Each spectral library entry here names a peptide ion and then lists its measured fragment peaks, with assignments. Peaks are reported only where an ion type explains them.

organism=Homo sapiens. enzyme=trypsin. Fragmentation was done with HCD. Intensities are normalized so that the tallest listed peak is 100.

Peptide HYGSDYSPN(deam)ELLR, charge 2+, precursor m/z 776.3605
m/z=110.072; I=79; ann=H immonium
m/z=136.076; I=9; ann=Y immonium
m/z=175.119; I=18; ann=y1
m/z=273.135; I=58; ann=a2
m/z=301.130; I=100; ann=b2
m/z=340.143; I=8; ann=b3-H2O
m/z=530.332; I=44; ann=y4
m/z=560.210; I=15; ann=b5
m/z=742.412; I=14; ann=y6
m/z=767.360; I=15; ann=p-H2O++
m/z=792.292; I=5; ann=b7-H2O
m/z=829.447; I=6; ann=y7
m/z=992.514; I=23; ann=y8
m/z=1022.373; I=5; ann=b9
m/z=1251.599; I=86; ann=y11
m/z=1414.659; I=35; ann=y12
Reliability: 99%

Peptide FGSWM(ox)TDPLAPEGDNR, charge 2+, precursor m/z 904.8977
m/z=120.081; I=4; ann=F immonium
m/z=159.092; I=15; ann=W immonium
m/z=175.119; I=5; ann=y1
m/z=274.118; I=3; ann=b3-H2O
m/z=289.162; I=30; ann=y2
m/z=292.130; I=3; ann=b3
m/z=364.119; I=3; ann=int(M(ox)TD)
m/z=461.211; I=15; ann=y4
m/z=561.249; I=3; ann=b5-CH4SO
m/z=687.306; I=93; ann=y6
m/z=758.343; I=32; ann=y7
m/z=823.312; I=4; ann=b7-H2O
m/z=841.321; I=11; ann=b7
m/z=968.483; I=100; ann=y9
m/z=1083.505; I=13; ann=y10
m/z=1122.491; I=4; ann=b10
m/z=1184.552; I=21; ann=y11
m/z=1267.596; I=4; ann=y12-CH4SO
m/z=1331.592; I=8; ann=y12
Reliability: 99%